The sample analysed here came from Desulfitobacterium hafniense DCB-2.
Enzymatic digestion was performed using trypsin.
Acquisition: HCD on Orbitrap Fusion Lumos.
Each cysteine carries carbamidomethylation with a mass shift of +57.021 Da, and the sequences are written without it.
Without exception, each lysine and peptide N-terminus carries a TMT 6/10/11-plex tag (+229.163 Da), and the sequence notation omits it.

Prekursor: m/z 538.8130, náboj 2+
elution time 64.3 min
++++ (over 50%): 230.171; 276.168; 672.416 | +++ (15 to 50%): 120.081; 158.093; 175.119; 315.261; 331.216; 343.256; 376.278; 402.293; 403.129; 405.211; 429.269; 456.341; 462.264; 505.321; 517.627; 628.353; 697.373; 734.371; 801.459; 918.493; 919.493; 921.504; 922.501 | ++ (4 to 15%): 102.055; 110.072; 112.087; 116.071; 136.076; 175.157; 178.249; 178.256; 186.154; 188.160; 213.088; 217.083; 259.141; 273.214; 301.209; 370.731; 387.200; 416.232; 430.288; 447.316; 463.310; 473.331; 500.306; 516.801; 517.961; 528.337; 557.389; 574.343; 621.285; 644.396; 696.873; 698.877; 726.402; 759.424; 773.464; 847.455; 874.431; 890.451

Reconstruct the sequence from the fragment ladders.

With m/z 538.8130 and charge 2+, the precursor has a neutral mass of 1075.611 Da.

y ions: C-terminus first, starting mass water plus a proton (19.018):
y1 175.119: +156.101 = R
y2 276.168: +101.049 = T
y3 405.211: +129.043 = E
y5 621.285: +216.074 = perhaps D + T, or E + S (order unknown)
y6 734.371: +113.086 = L/I
From the end of the y ladder to the whole peptide (MH+): 342.25 = L/I with the terminal +229.16

For the b series, read from the N-terminus and start from a proton (1.007):
b1 343.256: +342.249 = L/I with the terminal +229.16
b2 456.341: +113.085 = L/I
b3 557.389: +101.048 = T
b4 672.416: +115.027 = D
b5 801.459: +129.043 = E
Gap from the last b ion to MH+ - H2O: 257.15 = perhaps R + T (order unknown)

The assignment is IITDETR, and calculation gives its mass as 1075.608 Da. The ladders do not distinguish L from I.

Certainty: 0.98
Fragment matches: 230.171 intact tag; 276.168 y2; 672.416 b4; 175.119 y1; 405.211 y3; 343.256 b1; 801.459 b5; 734.371 y6; 158.093 y1-NH3; 315.261 a1; 456.341 b2; 259.141 y2-NH3; 102.055 imm E; 557.389 b3; 621.285 y5; 773.464 a5; 112.087 imm R-NH3; 387.200 y3-H2O